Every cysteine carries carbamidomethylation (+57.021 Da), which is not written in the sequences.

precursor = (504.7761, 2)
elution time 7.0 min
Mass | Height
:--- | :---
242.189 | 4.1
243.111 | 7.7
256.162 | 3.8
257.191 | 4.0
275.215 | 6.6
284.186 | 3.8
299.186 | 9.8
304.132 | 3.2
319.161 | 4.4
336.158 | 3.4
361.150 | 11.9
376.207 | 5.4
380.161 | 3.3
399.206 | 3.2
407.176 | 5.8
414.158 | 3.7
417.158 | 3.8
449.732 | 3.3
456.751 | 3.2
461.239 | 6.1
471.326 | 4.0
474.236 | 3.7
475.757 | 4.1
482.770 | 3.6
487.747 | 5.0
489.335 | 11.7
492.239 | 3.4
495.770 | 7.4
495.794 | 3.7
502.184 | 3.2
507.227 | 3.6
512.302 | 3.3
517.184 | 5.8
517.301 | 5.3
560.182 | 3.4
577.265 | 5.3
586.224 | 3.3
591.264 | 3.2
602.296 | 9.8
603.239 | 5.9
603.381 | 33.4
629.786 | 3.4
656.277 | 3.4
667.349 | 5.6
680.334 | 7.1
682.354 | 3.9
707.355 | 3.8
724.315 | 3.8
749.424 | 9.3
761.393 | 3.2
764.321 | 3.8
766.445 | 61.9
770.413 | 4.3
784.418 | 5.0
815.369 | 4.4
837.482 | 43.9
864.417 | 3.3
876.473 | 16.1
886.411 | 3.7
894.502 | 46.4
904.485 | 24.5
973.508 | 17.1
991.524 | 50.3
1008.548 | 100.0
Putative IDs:
1. NGAYNTLKK | 99%
Modified residues: none
Elemental formula: C44H73N13O14
Explained intensity: 49%
Bonds covered: 5 of 8
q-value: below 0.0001
Measured neutral mass: 1007.538 Da
Ion assignments: y4 (489.335) | y5 (603.381) | y6 (766.445) | y7 (837.482) | y8 (894.502) | b3 (243.111) | y4-H2O (471.326) | y6-NH3 (749.424) | parent-H2O 2+ (495.770) | parent (1008.548)

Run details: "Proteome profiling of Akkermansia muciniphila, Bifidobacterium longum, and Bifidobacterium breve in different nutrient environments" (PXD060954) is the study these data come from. Taxonomy: Akkermansia muciniphila ATCC BAA-835. Cell pellets lysed in 8 M urea, reduced, FASP alkylation and trypsin digestion, C18 ZipTip desalting; nanoElute C18 (25 cm Aurora) separation on a timsTOF Pro in positive DDA-PASEF mode; spectral counting (NSAF) quantification. Experimental condition: strain: ATCC BAA-835; treatment: monoculture; medium: BHI base medium; material: cell pellet; time: 24 h. The digestion used trypsin. The data come from timsTOF Pro.